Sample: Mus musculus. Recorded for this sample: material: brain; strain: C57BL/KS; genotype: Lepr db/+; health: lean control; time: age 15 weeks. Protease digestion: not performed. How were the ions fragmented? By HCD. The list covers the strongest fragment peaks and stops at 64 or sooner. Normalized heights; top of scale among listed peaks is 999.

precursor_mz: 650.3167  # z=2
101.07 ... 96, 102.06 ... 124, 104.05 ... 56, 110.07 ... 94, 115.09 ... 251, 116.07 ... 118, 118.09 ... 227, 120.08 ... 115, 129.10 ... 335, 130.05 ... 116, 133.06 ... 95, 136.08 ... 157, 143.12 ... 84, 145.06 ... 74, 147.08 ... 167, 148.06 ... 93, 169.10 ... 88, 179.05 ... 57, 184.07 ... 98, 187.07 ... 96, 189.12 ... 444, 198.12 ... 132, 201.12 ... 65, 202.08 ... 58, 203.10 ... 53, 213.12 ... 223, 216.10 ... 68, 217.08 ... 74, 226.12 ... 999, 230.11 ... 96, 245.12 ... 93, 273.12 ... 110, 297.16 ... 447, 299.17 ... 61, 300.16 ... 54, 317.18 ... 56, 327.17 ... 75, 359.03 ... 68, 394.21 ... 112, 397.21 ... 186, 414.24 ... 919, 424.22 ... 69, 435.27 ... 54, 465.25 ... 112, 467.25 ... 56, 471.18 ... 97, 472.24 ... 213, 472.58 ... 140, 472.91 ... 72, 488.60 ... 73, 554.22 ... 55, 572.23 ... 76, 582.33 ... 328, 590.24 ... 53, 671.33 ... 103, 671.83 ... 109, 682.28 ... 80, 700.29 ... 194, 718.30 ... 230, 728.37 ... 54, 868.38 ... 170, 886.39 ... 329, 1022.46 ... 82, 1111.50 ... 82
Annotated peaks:
101.07 → immonium Q
102.06 → immonium E
118.09 → y1
145.06 → b2
184.07 → b3-H2O
189.12 → y2
202.08 → b3
216.10 → internal-SGA
245.12 → a4
273.12 → b4
297.16 → internal-QPA
299.17 → y3-H2O
300.16 → y3-NH3
317.18 → y3
327.17 → internal-TQP
394.21 → internal-QPAP
397.21 → y4-NH3
414.24 → y4
465.25 → internal-PAPQA
471.18 → b6-H2O
572.23 → b7-H2O
582.33 → y6
590.24 → b7
700.29 → b8-H2O
718.30 → b8
868.38 → b10-H2O
886.39 → b10
1111.50 → b12
Leading candidate: GSGASETQPAPQAV
Est. probability: 0.99
Other possibilities: n/a
PTMs: none
Molecular formula: C53H86N16O22
Monoisotopic mass: 1298.6103 Da
Error: +6.6 ppm
Explained intensity: 51%
Bonds covered: 9 of 13
Protein's organism: Mus musculus
Precursor neutral mass: 1298.619 Da
Order not fixed by the main ion series: G1-S2, S5-T7, P9-A10